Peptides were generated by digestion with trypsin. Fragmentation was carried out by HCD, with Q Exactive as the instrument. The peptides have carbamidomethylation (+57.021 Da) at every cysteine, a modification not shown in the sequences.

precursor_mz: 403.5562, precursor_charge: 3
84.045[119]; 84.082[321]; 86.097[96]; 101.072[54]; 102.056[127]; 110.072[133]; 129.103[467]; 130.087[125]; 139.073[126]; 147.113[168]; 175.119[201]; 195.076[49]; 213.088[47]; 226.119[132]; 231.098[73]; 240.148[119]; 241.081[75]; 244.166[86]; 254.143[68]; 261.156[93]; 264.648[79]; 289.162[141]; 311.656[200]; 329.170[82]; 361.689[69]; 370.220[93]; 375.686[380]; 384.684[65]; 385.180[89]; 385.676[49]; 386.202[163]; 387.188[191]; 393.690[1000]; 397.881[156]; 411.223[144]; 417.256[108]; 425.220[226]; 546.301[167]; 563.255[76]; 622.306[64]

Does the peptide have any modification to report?
Negative.

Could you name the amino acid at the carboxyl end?
It is lysine (K).

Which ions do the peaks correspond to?
147.113 [y1 +K], 261.156 [y2 +N], 370.220 [b3 +RVN], 254.143 [b4^2 +H], 622.306 [b5 +D], 311.656 [b5^2], 375.686 [b6^2 +Q], 425.220 [b7^2 +V], 129.103 [y1-H2O], 130.087 [y1-NH3], 397.881 [p-NH3^3], 84.045 [immonium Q-NH3], 84.082 [immonium K-NH3], 101.072 [immonium Q], 110.072 [immonium H]

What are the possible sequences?
  RVNHDQVVNK (0.99)